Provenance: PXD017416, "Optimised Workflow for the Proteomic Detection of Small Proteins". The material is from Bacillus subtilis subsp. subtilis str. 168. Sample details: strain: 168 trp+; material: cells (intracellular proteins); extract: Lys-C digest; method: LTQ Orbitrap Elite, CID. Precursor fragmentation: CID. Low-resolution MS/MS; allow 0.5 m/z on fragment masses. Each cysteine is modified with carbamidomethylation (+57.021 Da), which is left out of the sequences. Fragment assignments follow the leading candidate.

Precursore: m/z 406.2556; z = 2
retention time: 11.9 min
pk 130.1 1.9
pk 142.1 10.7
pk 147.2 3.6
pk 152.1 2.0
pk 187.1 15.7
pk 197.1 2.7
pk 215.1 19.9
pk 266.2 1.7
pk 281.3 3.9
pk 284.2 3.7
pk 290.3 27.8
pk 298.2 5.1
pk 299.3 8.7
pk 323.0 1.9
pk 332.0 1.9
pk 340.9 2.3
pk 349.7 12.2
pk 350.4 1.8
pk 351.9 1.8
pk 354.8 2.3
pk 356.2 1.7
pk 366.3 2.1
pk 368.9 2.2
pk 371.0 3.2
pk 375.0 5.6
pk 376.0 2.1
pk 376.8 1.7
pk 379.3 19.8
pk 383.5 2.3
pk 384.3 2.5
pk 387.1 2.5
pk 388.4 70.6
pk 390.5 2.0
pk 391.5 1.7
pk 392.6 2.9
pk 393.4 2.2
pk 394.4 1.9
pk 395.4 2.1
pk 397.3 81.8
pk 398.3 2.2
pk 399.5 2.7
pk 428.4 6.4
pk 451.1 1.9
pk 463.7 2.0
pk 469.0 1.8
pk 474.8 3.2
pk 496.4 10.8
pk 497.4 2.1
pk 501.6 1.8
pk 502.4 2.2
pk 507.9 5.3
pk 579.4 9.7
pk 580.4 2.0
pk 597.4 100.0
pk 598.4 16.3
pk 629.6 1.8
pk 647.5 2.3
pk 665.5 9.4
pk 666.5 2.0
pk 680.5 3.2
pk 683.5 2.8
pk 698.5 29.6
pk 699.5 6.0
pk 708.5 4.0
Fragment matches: 147.2 is y_1 +K; 284.2 is y_2 +H; 496.4 is y_4 +VL; 597.4 is y_5 +T; 299.3 is y_5²⁺; 698.5 is y_6 +T; 349.7 is y_6²⁺; 215.1 is b_2 +IT; 665.5 is b_6; 379.3 is y_3-H2O; 579.4 is y_5-H2O; 290.3 is y_5-H2O²⁺; 680.5 is y_6-H2O; 197.1 is b_2-H2O; 298.2 is b_3-H2O; 647.5 is b_6-H2O; 187.1 is a_2; 497.4 is y_4 isotope; 598.4 is y_5 isotope; 666.5 is b_6 isotope; 699.5 is y_6 isotope
ID: ITTVLHK (0.99)
Calculated monoisotopic mass: 810.4963 Da
Mass error: +0.4 ppm
Share of listed intensity explained: 54%
Cleavages seen: 5 of 6
Observed mass: 810.497 Da
Peptide ends: one end was not made by the enzyme